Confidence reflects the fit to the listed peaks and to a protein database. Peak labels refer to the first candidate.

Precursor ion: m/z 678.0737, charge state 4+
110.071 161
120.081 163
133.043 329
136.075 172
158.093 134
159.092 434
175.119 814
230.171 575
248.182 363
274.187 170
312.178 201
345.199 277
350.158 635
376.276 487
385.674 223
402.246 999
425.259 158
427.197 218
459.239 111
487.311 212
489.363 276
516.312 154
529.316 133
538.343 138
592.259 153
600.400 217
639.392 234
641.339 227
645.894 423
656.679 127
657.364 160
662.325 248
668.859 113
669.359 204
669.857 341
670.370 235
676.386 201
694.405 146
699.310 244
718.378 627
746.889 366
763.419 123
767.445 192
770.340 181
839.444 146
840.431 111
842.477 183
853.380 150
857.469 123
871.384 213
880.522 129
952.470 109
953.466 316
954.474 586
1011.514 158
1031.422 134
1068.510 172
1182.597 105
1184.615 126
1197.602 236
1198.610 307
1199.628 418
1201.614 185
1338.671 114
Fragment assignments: imm. H (110.071); imm. C(cam) (133.043); y(1)-NH3 (158.093); imm. W (159.092); y(1) (175.119); intact tag (230.171); y(2) (312.178); b(4)^2+ (350.158); b(5)^2+ (385.674); y(3) (425.259); b(6)-H2O^2+ (427.197); y(4) (538.343); y(5) (639.392); y(11)^2+ (641.339); y(12)^2+ (669.857); b(4) (699.310); y(13)^2+ (718.378); y(14)^2+ (746.889); y(6) (767.445); b(5) (770.340); b(6)-H2O (853.380); b(6) (871.384); y(7) (880.522); b(7) (1031.422); y(10) (1184.615); y(12) (1338.671)
Assignment: [TMT6plex]-HGC[Carbamidomethyl]DATC[Carbamidomethyl]WGPGPSGC[Carbamidomethyl]LQTLLHR
Reliability: high
Mods: a TMT 6/10/11-plex tag on the N-terminus, carbamidomethylation on C3, carbamidomethylation on C7 and carbamidomethylation on C15
Precursor error: +3.1 ppm
Bonds covered: 16 of 21
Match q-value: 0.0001
Measured neutral mass: 2708.266 Da
Order not shown by the fragments: H1-D4, S13-C15

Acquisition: The sample was obtained from Rattus norvegicus. Sample details: material: adenohypophysis; multiplexed conditions: negative control and GnRH (gonadorelin) treated. Digestion was done with trypsin. The instrument was Q Exactive HF, and the fragmentation method was HCD.